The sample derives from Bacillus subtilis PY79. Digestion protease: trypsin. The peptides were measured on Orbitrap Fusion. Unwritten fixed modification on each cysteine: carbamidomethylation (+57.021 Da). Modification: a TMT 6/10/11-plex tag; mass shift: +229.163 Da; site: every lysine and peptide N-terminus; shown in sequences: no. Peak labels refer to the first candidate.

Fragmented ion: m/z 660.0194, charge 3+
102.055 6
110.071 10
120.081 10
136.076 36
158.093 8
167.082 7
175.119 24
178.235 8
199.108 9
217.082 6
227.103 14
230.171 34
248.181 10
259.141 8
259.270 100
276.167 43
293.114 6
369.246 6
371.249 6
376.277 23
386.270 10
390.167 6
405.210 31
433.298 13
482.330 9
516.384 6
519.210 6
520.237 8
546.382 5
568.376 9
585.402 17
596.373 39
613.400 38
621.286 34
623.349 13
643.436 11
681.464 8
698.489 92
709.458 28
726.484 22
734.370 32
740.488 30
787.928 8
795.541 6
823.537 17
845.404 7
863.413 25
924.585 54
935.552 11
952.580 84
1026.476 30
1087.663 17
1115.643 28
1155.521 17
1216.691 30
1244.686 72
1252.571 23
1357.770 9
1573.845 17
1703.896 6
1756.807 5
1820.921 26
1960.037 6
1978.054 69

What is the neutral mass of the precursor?
1977.036 Da. Working: subtract the proton mass 1.00728 from the m/z, then multiply by 3.

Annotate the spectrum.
[(175.119, "y1"), (276.167, "y2"), (405.210, "y3"), (520.237, "y4"), (621.286, "y5"), (734.370, "y6"), (863.413, "y7"), (1026.476, "y8"), (1155.521, "y9"), (1252.571, "y10"), (386.270, "b1"), (613.400, "b3"), (726.484, "b4"), (823.537, "b5"), (952.580, "b6"), (1115.643, "b7"), (1244.686, "b8"), (1357.770, "b9"), (1573.845, "b11"), (158.093, "y1-NH3"), (259.141, "y2-NH3"), (845.404, "y7-H2O"), (482.330, "b2-NH3"), (596.373, "b3-NH3"), (709.458, "b4-NH3"), (935.552, "b6-NH3"), (585.402, "a3"), (698.489, "a4"), (795.541, "a5"), (924.585, "a6"), (1216.691, "a8"), (1978.054, "precursor"), (199.108, "internal-PE-CO"), (217.082, "internal-TD"), (227.103, "internal-PE"), (293.114, "internal-EY"), (390.167, "internal-PEY"), (519.210, "internal-PEYE"), (102.055, "imm(E)"), (136.076, "imm(Y)"), (230.171, "cleaved tag")]

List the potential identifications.
1. RLNLPEYEITDETR	secure

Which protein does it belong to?
Chemotaxis protein CheW (cheW, P39802), residues 66 to 79.